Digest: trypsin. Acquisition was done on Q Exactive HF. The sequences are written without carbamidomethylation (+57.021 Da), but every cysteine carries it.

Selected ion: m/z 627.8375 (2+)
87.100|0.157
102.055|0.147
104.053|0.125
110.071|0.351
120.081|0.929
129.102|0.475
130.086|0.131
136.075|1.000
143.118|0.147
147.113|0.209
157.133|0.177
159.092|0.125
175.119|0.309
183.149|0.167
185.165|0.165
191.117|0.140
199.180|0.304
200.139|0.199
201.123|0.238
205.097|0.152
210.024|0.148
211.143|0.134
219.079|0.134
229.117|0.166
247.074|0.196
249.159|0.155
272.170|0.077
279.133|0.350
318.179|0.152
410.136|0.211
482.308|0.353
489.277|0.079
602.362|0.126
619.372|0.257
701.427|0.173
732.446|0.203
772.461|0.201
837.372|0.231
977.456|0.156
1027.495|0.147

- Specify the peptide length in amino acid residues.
  10 residues in total.

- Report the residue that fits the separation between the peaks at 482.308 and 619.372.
  Gap of 137.064 observed, consistent with residue mass 137.059 for histidine (H).

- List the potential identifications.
  DMYILHPLPR
Chance of being right: 99%
Next best: none

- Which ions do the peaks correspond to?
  {"175.12": "y1", "272.17": "y2", "482.31": "y4", "619.37": "y5", "732.45": "y6", "247.07": "b2", "410.14": "b3", "219.08": "a2", "104.05": "immonium M", "110.07": "immonium H", "136.08": "immonium Y"}

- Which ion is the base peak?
  You are looking at immonium Y at m/z 136.075, which corresponds to the immonium ion of tyrosine.

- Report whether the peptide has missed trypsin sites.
  There are none.

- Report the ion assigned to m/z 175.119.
  Peak m/z 175.119 -> y1: the last residue (R), charge 1+.